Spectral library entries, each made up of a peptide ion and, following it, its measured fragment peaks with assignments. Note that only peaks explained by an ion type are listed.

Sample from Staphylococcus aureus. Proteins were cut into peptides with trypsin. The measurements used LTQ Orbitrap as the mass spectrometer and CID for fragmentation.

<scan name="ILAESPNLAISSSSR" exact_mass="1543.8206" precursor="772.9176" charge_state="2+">
<moz>523.248 1031.547 1118.579 707.370 1022.589 636.332 436.215 514.287 659.834 1318.663 427.255 559.792</moz>
<height>100 77 57 54 29 27 26 24 24 20 19 17</height>
<ion>"y5" "y10" "y11" "y7" "b10" "y6" "y4" "b5" "y13 2+" "y13" "b4" "y11 2+"</ion>
</scan>
Probability: 0.99

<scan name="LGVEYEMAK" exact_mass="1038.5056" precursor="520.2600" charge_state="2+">
<moz>770.339 641.297 926.429 869.407 435.207 399.224 511.253 478.234 270.181 893.410 349.191 511.742 171.113</moz>
<height>100 69 48 46 42 19 14 12 11 8 7 6 5</height>
<ion>"y6" "y5" "y8" "y7" "y7 2+" "b4" "precursor-H2O 2+" "y4" "b3" "b8" "y3" "precursor-NH3 2+" "b2"</ion>
</scan>
Probability: 0.99